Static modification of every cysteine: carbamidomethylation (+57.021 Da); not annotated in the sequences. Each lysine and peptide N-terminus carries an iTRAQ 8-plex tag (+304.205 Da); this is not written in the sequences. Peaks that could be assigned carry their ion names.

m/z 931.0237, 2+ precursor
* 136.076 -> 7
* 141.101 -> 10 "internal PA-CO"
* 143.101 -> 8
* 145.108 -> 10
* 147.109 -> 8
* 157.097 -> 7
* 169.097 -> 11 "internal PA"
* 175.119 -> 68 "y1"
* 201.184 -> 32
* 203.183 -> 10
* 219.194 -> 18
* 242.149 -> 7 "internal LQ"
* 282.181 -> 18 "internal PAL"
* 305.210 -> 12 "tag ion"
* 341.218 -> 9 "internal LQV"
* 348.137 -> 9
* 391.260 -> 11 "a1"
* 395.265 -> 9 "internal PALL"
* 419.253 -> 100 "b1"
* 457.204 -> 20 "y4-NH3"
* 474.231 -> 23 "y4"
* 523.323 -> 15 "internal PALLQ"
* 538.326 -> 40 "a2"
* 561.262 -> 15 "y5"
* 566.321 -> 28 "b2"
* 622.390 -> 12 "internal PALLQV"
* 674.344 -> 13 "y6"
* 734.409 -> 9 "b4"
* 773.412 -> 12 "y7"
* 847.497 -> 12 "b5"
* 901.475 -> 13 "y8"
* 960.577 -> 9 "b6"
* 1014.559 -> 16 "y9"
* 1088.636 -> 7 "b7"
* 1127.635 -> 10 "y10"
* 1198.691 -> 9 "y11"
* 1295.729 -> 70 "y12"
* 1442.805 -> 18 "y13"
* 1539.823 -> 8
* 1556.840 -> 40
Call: NFPALLQVLSPSDR
How sure: very high, 99%
Modifications: only the fixed ones
Elemental formula: C77[13C]7H137N22[15N]O24
Precursor mass error: -4.5 ppm
Matched intensity: 79%
Cleavages seen: 11 of 13
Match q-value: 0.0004
From protein: PDZ domain-containing protein (PHATRDRAFT_49932, B7GCC8)
Protein positions: 602-615
Residues the ladder does not order: P11-D13

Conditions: Sample origin: Phaeodactylum tricornutum. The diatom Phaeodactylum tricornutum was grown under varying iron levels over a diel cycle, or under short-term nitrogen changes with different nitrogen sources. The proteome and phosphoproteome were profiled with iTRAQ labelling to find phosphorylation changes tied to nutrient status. The sample: material: cells. The digest was prepared with trypsin. Instrument = LTQ Orbitrap Velos.